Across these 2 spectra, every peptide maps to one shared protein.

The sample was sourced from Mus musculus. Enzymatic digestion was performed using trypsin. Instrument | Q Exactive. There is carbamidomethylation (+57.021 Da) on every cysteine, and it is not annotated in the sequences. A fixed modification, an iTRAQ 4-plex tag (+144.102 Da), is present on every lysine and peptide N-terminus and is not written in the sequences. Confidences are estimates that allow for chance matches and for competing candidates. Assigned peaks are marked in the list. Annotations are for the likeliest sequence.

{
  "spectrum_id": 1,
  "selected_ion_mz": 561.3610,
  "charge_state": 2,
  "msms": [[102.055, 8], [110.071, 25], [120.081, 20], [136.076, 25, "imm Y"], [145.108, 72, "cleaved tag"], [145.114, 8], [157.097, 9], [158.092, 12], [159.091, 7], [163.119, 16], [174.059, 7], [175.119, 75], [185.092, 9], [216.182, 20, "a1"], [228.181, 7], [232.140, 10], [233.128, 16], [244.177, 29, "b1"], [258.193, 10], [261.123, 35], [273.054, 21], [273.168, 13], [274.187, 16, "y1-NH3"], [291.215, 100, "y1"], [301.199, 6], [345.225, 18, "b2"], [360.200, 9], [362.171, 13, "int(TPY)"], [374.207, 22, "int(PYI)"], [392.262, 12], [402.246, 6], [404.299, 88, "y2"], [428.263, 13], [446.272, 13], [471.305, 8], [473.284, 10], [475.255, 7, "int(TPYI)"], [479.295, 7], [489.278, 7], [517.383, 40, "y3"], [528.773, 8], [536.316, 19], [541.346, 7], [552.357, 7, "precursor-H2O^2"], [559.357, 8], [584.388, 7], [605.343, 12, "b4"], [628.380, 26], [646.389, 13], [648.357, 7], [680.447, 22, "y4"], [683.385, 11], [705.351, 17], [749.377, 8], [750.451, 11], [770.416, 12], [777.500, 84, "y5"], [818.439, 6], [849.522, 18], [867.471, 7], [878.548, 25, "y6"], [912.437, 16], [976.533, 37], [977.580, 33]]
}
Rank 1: VTPYILK 99%

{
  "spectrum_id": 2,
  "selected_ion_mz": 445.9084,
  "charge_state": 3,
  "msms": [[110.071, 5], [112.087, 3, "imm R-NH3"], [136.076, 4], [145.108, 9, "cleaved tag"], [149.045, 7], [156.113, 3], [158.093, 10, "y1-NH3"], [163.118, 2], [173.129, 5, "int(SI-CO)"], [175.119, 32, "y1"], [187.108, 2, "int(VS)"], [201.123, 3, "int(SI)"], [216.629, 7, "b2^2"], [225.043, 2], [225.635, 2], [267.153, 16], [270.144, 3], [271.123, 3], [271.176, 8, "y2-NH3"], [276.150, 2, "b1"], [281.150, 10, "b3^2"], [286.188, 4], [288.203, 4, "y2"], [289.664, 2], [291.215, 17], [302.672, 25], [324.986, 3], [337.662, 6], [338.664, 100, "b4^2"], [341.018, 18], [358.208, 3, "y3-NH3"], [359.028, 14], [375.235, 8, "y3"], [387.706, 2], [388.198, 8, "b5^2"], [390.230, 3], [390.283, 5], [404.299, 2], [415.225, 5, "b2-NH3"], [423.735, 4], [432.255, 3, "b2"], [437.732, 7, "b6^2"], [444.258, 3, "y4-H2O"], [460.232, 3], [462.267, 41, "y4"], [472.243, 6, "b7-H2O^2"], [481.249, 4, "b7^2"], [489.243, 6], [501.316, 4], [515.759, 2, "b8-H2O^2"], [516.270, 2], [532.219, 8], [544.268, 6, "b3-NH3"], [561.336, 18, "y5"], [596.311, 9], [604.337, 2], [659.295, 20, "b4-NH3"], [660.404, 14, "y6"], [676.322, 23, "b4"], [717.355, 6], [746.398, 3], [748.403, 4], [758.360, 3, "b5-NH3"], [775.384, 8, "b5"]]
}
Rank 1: MREDVVSSIR 99%

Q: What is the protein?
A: Mitochondrial import receptor subunit TOM5 homolog (Tomm5, B1AXP6).

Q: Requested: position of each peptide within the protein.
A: MREDVVSSIR (20-29), VTPYILK (40-46).

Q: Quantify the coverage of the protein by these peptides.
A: Residue count: 17 covered of 51 total (33%).